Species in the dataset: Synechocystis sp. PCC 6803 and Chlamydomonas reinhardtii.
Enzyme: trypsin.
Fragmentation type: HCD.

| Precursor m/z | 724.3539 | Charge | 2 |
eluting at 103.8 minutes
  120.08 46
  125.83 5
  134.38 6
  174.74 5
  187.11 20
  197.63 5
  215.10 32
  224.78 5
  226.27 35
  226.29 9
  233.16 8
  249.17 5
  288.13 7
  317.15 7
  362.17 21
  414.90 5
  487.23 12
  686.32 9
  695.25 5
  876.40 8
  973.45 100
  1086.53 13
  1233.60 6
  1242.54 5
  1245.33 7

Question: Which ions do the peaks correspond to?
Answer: immonium F = 120.08, a2 = 187.11, b2 = 215.10, PW(kyn) internal = 288.13, b3 = 362.17, y7++ = 487.23, y5 = 686.32, y6 = 876.40, y7 = 973.45, y8 = 1086.53, y9 = 1233.60

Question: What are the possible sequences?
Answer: DVFLPW(kyn)YNAYR (high, 90%)

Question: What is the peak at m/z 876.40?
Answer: For m/z 876.40, the assignment is y6: the last 6 residues (WYNAYR), charge 1+.

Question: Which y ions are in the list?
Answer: y5, y6, y7, y8 and y9.